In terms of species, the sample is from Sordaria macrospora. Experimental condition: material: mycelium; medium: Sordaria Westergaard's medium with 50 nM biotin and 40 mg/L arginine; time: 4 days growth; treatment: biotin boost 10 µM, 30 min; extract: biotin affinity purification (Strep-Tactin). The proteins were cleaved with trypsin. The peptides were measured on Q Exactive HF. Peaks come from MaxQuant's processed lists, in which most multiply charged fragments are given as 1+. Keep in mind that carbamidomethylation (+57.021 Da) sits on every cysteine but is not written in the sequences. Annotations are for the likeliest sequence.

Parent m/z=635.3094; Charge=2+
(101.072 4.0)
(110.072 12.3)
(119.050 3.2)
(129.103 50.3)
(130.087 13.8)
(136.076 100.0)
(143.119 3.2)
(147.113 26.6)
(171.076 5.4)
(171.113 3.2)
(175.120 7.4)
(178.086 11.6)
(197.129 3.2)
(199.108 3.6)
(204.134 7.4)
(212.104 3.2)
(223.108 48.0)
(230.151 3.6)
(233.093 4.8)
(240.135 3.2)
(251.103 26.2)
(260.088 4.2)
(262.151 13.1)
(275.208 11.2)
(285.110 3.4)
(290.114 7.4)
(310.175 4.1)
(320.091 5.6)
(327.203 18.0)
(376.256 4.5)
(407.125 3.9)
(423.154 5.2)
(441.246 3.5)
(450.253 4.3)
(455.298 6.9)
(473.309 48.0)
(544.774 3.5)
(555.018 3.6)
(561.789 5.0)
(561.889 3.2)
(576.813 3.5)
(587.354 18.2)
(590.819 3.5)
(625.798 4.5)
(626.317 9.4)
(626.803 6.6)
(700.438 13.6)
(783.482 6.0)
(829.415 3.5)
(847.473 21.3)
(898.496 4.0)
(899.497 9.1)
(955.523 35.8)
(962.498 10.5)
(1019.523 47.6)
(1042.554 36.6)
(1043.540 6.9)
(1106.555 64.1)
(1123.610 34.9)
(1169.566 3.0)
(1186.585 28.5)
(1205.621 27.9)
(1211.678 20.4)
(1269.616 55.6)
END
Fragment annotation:
mz,ion
147.113,y1 +K
275.208,y2 +K
376.256,y3 +T
473.309,y4 +P
587.354,y5 +N
700.438,y6 +L
847.473,y7 +M[Oxidation]
962.498,y8 +D
1019.523,y9 +G
1106.555,y10 +S
251.103,b2 +YS
423.154,b4 +GD
129.103,y1-H2O
130.087,y1-NH3
455.298,y4-H2O
898.496,y8-CH4SO
955.523,y9-CH4SO
1042.554,y10-CH4SO
544.774,y10-H2O 2+
233.093,b2-H2O
290.114,b3-H2O
223.108,a2
626.803,parent-NH3 2+
1269.616,parent
171.113,int(PT-CO)
199.108,int(PT)
212.104,int(NP)
230.151,int(TK)
260.088,int(SGD)
320.091,int(GDM[Oxidation])
327.203,int(PTK)
407.125,int(SGDM[Oxidation])
441.246,int(NPTK)
136.076,imm. Y
Top candidate: YSGDM[Oxidation]LNPTKK
Probability: 99%
Could also be: none in contention
Mods: oxidation on M5 | Elemental formula: C54H88N14O19S | Backbone bonds with an ion: 10 of 10 | Order taken from the database: none